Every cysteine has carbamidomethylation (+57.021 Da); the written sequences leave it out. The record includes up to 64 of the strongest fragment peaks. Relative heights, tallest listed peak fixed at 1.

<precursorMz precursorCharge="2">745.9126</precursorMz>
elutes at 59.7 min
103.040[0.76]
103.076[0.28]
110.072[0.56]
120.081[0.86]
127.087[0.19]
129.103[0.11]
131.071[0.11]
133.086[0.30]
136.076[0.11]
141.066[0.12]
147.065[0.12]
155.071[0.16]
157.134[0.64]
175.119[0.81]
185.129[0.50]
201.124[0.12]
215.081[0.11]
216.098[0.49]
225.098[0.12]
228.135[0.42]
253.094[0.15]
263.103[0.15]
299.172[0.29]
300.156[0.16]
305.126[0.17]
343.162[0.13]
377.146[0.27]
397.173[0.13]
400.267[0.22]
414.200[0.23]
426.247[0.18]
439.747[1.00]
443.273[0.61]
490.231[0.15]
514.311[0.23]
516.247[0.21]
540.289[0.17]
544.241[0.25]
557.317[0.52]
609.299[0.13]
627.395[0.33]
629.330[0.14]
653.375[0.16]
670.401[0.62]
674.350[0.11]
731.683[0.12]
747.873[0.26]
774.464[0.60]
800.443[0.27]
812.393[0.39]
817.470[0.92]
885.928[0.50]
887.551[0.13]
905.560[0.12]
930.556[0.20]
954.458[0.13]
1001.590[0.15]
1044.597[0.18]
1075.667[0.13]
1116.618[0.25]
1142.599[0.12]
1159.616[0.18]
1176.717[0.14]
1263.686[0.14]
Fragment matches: y1 +R at 175.119, y3 +PK(carb) at 443.273, y4 +N at 557.317, y5 +L at 670.401, y6 +F at 817.470, y7 +L at 930.556, y8 +N at 1044.597, y9 +D at 1159.616, b2 +AL at 185.129, b6 at 674.350, y3-NH3 at 426.247, y4-NH3 at 540.289, y5-NH3 at 653.375, y6-NH3 at 800.443, y9-NH3 at 1142.599, b5-NH3 at 544.241, a2 at 157.134, int(DNL) at 343.162, int(FDN) at 377.146, int(LFDN) at 490.231, imm(F) at 120.081
Candidates:
  ALFDNLFLNPK(carb)R (90%)
PTMs: carbamylation on K11 | Formula: C69H107N19O18 | Calculated monoisotopic mass: 1489.8041 Da | Share of listed intensity explained: 42% | Bond coverage: 9 of 11 | Protein: DNA-directed RNA polymerase subunit beta (rpoB, A0A0S4KTQ2) | Residues whose order the peaks leave open: A1-L2, P10-K11

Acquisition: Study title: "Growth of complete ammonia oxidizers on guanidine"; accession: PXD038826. The biological material was derived from Candidatus Nitrospira inopinata. Proteolysis: trypsin. Fragment spectra were generated by HCD and measured on Q Exactive HF.